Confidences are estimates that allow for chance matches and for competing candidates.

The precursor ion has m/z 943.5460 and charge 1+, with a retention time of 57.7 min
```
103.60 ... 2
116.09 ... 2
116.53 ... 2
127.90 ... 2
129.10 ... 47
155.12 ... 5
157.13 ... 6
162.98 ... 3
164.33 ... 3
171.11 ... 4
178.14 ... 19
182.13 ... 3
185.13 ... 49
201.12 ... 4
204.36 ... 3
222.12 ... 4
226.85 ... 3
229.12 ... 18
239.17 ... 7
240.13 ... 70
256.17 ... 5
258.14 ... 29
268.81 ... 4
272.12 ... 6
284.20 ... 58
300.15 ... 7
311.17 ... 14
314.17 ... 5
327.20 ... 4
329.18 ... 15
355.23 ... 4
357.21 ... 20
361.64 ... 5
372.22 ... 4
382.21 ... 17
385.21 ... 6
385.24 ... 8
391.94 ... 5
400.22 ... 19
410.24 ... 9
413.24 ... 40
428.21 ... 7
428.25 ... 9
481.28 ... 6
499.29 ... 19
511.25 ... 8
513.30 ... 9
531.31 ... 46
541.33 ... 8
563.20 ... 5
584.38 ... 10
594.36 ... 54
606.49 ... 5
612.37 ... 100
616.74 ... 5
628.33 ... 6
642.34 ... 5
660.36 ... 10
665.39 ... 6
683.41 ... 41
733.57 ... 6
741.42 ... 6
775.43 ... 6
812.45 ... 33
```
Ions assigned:
- 531.31: y5
- 660.36: y6 +E
- 185.13: b2 +LA
- 284.20: b3 +V
- 413.24: b4 +E
- 541.33: b5 +K
- 612.37: b6 +A
- 683.41: b7 +A
- 812.45: b8 +E
- 314.17: y3-H2O
- 385.21: y4-H2O
- 513.30: y5-H2O
- 642.34: y6-H2O
- 741.42: y7-H2O
- 594.36: b6-H2O
- 665.39: b7-H2O
- 157.13: a2
- 385.24: a4
- 584.38: a6
- 171.11: int AV
- 201.12: int VE-CO
- 229.12: int VE
- 240.13: int EK-H2O
- 258.14: int EK
- 272.12: int AAE
- 300.15: int AVE
- 311.17: int EKA-H2O
- 329.18: int EKA
- 357.21: int VEK
- 400.22: int EKAA
- 428.25: int AVEK
Best match: LAVEKAAEL, probability 99%
Modified residues: none
Calculated mass: 942.5386 Da
Mass error: +0.1 ppm
Intensity explained: 75%
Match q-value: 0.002
Protein: WD repeat and HMG-box DNA-binding protein 1 (WDHD1, O75717)
Species: Homo sapiens
Observed mass: 942.539 Da

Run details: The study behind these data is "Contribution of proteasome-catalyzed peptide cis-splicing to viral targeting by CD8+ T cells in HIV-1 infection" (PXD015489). Organism of origin: Homo sapiens. The spectra come from peptides that were not subjected to protease digestion. Data acquired on Orbitrap Fusion Lumos.